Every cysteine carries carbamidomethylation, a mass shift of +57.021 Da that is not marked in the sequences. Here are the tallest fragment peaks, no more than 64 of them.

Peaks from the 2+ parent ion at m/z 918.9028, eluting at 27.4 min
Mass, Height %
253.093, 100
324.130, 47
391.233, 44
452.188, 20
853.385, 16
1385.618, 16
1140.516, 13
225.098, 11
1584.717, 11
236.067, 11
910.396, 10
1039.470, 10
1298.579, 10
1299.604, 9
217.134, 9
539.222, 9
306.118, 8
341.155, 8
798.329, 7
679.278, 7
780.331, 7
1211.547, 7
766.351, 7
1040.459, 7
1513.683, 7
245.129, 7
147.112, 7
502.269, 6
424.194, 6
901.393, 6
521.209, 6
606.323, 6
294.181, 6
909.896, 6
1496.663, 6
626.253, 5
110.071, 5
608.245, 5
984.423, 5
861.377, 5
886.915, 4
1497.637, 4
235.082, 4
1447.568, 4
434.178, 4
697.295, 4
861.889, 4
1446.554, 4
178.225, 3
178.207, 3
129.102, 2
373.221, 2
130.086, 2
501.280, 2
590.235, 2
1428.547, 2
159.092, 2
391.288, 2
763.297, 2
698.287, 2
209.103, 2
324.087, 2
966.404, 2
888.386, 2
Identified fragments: 147.112 y1; 294.181 y2; 391.233 y3; 606.323 y5; 766.351 y6; 853.385 y7; 1039.470 y8; 1140.516 y9; 1211.547 y10; 1298.579 y11; 1385.618 y12; 1513.683 y13; 1584.717 y14; 861.377 y15++; 253.093 b2; 324.130 b3; 452.188 b4; 539.222 b5; 626.253 b6; 697.295 b7; 798.329 b8; 984.423 b9; 1446.554 b13; 129.102 y1-H2O; 130.086 y1-NH3; 373.221 y3-H2O; 501.280 y4-H2O; 502.269 y4-NH3; 1496.663 y13-NH3; 235.082 b2-H2O; 306.118 b3-H2O; 434.178 b4-H2O; 521.209 b5-H2O; 608.245 b6-H2O; 679.278 b7-H2O; 780.331 b8-H2O; 966.404 b9-H2O; 1428.547 b13-H2O; 763.297 b14-H2O++; 225.098 a2; 424.194 a4; 909.896 precursor-H2O++; 910.396 precursor-NH3++; 209.103 int(HA); 217.134 int(PF-CO); 245.129 int(PF); 110.071 imm. H; 159.092 imm. W; 698.287 b7 iso1; 861.889 y15++ iso1; 1040.459 y8 iso1; 1299.604 y11 iso1; 1447.568 b13 iso1
Peptide: DHAQSSATWSCSQPFK 0.99
Molecular formula: C78H113N23O27S
Error: +0.7 ppm
Explained intensity: 92%
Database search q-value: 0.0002
Precursor neutral mass: 1835.791 Da
Order not shown by the fragments: S12-Q13

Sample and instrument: Recorded for this sample: run type: standard; material: synthetic tryptic peptide pool. Tandem mass spectra were obtained on Orbitrap Fusion ETD by means of HCD fragmentation. Origin: chemical peptide synthesis.